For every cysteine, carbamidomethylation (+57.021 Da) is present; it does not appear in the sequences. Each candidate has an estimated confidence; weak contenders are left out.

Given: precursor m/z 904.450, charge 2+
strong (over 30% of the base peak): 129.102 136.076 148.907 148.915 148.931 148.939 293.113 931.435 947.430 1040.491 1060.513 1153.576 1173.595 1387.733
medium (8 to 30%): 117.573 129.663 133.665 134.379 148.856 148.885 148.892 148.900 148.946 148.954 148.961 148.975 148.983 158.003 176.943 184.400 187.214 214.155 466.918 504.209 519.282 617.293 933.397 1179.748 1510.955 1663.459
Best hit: YEQTLILP(+15.99)DDVDKDK
Confidence: 30%
Lower-ranked matches: n/a
Precursor neutral mass: 1806.885 Da
Fragment matches: {"y1-H2O": 129.102, "immonium Y": 136.076, "b2": 293.113, "b4-H2O": 504.209, "b5-H2O": 617.293, "y8": 947.430, "y9": 1060.513, "y10": 1173.595, "y12": 1387.733}

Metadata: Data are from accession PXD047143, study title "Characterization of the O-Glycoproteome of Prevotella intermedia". Taxonomy: Prevotella intermedia ATCC 25611 = DSM 20706. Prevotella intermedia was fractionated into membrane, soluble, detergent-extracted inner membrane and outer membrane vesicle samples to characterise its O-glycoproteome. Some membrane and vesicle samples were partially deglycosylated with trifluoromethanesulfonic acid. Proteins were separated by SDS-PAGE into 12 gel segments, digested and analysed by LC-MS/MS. Experimental condition: strain: ATCC 25611. Proteins were subjected to digestion with trypsin. Data acquired on Orbitrap Fusion Lumos.